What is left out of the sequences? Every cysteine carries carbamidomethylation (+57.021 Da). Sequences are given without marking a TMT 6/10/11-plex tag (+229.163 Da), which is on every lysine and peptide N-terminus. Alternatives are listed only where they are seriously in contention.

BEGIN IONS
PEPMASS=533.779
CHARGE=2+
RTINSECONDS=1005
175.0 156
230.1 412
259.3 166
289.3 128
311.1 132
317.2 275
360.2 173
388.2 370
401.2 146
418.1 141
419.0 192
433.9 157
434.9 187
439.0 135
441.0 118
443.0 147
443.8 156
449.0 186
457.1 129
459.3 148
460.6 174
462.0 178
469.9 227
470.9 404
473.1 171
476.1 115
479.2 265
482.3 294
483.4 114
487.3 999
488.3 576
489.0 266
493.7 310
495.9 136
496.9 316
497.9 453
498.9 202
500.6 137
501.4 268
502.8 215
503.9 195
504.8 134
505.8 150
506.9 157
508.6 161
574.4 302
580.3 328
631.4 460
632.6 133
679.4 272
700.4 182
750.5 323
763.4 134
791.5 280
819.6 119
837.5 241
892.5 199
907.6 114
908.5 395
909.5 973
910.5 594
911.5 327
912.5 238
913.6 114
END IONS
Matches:
1) SAVSGCTR (prob. 99%)
Modifications: only the fixed ones; Elemental formula: C39[13C]4H76N13[15N]O15S; Monoisotopic mass: 1065.5440 Da; Matched intensity: 28%; Bond coverage: 7 of 7; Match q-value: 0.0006; From protein: Rieske domain-containing protein (PECAL_2P02240, A0A8J2WYU7); Position in protein: 739-746; Residues whose order the peaks leave open: none
Fragment ions:
y(1) 175.0
a(1) 289.3
b(1) 317.2
a(2) 360.2
b(2) 388.2
a(3) 459.3
b(3) 487.3
b(4) 574.4
y(5) 580.3
b(5) 631.4
b(5) isotope 632.6
y(6) 679.4
y(7) 750.5
b(6) 791.5
b(7) 892.5

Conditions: The analysed material came from Pelagomonas calceolata. Sample details: strain: CCMP1756; material: cells; medium: Aquil synthetic seawater; mixed conditions: iron replete, deplete and resupply at high and low light, day and night, plus pooled reference; fraction: 4. Enzyme: trypsin. Fragmentation by CID; spectra measured on LTQ Orbitrap Velos. Low-resolution MS/MS; allow 0.5 m/z on fragment masses.